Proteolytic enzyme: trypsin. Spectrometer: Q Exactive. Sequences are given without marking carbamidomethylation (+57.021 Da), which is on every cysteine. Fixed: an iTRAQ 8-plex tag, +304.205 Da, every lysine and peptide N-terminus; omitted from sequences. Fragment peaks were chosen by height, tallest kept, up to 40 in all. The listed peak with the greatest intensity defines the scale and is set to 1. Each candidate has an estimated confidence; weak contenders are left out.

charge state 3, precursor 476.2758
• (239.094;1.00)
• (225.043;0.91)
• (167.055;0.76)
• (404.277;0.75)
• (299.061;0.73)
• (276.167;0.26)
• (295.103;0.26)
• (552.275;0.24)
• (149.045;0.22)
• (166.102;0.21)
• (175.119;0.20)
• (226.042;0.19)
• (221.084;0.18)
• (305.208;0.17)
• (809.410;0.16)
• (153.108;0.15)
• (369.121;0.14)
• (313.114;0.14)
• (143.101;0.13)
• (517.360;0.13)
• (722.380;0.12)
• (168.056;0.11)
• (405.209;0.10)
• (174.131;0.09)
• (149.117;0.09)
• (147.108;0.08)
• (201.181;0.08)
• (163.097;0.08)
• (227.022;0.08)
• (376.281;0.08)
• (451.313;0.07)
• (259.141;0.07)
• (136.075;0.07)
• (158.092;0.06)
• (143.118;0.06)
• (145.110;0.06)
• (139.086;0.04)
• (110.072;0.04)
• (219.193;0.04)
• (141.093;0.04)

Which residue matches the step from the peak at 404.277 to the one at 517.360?
The gap amounts to 113.083; the matching residue is leucine or isoleucine (L/I) at residue mass 113.084.

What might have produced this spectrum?
- VLTSGIFETR: near certain, 99%

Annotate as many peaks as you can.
{"404.277": "b1", "276.167": "y2", "552.275": "y4", "175.119": "y1", "809.410": "y7", "517.360": "b2", "722.380": "y6", "405.209": "y3", "376.281": "a1", "259.141": "y2-NH3", "158.092": "y1-NH3"}

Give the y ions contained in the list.
y1, y2, y3, y4, y6 and y7.

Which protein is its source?
Guanine nucleotide-binding protein G(s) subunit alpha (A0A499PXI0), residues 226 to 235.

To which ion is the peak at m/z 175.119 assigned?
The peak at m/z 175.119 belongs to y1, i.e. the last residue (R), charge 1+.